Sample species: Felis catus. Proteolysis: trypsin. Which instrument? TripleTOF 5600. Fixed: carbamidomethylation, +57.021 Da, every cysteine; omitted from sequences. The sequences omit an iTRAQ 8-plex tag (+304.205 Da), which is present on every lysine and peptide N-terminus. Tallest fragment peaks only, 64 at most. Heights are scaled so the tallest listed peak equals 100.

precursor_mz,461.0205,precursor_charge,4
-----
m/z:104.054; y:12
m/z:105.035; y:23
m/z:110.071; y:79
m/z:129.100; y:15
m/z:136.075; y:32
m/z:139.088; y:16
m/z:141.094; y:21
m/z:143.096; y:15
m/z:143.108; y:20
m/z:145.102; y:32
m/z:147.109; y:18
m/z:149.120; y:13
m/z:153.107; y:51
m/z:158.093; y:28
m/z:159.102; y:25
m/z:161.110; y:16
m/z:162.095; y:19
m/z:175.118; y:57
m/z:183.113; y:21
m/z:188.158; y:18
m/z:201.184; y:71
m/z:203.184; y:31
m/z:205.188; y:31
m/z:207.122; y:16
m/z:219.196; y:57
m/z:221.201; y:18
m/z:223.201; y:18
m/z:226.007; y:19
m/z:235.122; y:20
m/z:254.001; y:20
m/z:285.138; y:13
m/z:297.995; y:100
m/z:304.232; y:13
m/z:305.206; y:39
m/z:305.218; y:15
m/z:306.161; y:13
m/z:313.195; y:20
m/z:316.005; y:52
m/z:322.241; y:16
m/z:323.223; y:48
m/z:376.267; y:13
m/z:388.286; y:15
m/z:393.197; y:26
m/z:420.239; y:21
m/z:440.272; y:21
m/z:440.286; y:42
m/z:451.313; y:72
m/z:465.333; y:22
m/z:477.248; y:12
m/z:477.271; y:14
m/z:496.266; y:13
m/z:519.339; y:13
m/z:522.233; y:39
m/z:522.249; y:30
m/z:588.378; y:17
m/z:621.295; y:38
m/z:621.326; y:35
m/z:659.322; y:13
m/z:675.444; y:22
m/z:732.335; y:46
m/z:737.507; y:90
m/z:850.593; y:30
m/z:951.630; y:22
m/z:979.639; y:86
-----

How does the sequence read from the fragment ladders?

Since the precursor at m/z 461.0205 has charge 4+, its neutral mass is 1840.053 Da.

The y ladder begins at 19.018 (water plus a proton) and is read from the C-terminus:
y1 175.118: +156.100 = R
y2 306.161: +131.043 = M
y3 393.197: +87.036 = S
y4 522.233: +129.036 = E
y5 621.295: +99.062 = V
Interval from the last y ion to the full peptide (MH+): 1219.77 = an unread stretch

The b-ion series, read from the N-terminus, with a start of 1.007 (one proton):
b1 737.507: +736.500 = K(+304.21) with the terminal +304.21
b2 850.593: +113.086 = L/I
b3 979.639: +129.046 = E

The complement of y 621.295 lies 241.13 from b 979.639: a gap (could be L/I + Q, in either order)

That gives KLE[gap 241.13]VESMR; these steps do not settle the rest. Leu and Ile weigh the same, so both are written L.

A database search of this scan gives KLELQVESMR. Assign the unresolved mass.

241.13: LQ, 241.143 by calculation
Peptide mass: 1840.070 Da (calculated).

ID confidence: 0.99
Explained peaks:
| m/z | ion |
|---|---|
| 175.118 | y1 |
| 306.161 | y2 |
| 393.197 | y3 |
| 522.233 | y4 |
| 621.295 | y5 |
| 737.507 | b1 |
| 850.593 | b2 |
| 979.639 | b3 |
| 158.093 | y1-NH3 |
| 732.335 | y6-NH3 |
| 951.630 | a3 |
| 104.054 | immonium M |